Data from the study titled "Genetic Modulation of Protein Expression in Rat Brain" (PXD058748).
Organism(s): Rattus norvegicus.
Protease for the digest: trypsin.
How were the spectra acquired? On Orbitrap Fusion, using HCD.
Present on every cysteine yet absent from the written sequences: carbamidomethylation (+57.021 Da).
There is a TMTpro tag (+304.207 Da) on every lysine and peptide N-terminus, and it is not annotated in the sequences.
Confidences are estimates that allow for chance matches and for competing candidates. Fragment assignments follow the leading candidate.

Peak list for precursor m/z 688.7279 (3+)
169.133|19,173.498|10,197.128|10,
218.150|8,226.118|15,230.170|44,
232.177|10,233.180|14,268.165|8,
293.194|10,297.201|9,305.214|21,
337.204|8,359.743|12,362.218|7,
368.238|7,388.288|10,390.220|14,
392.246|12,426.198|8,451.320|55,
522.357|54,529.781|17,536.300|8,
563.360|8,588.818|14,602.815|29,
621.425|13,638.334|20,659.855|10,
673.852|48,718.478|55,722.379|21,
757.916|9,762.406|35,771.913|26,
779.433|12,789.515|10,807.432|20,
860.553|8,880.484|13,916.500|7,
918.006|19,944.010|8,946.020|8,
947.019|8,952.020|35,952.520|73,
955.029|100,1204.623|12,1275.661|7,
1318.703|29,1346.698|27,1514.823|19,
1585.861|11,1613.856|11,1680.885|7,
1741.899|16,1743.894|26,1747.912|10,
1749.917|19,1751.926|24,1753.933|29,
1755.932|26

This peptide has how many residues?
It contains 15 residues.

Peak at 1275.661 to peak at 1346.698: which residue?
The step is 71.037; alanine (A) has residue mass 71.037 and matches it.

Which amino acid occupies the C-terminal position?
The residue is lysine (K).

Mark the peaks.
451.320,y1
522.357,y2
621.425,y3
718.478,y4
359.743,y4++
789.515,y5
860.553,y6
392.246,b1
536.300,b3
779.433,b5
390.220,b5++
1204.623,b9
602.815,b9++
1275.661,b10
638.334,b10++
1346.698,b11
673.852,b11++
722.379,b12++
771.913,b13++
1613.856,b14
807.432,b14++
762.406,b5-NH3
529.781,b8-NH3++
1318.703,a11
1585.861,a14
169.133,internal PV-CO
197.128,internal PV
226.118,internal PQ
268.165,internal APV
426.198,internal PQAE
305.214,tag ion

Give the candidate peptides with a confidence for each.
SGSSRPQAEAAPVAK - high